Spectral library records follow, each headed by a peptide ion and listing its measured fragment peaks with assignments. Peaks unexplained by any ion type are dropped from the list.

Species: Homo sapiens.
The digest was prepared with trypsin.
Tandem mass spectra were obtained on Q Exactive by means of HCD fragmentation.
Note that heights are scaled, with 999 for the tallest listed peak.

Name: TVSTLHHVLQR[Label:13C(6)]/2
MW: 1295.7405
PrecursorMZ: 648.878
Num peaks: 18
110.07 330 immonium H
173.13 999 a2
181.14 162 y1
201.12 367 b2
309.20 110 y2
329.71 154 y5^2
371.19 165 b4-H2O
398.24 218 y6^2
422.28 254 y3
505.31 149 y8^2
521.35 297 y4
548.82 402 y9^2
598.35 146 y10^2
639.87 126 p-H2O^2
658.41 643 y5
795.47 548 y6
908.55 155 y7
1096.63 584 y9
Probability: 99%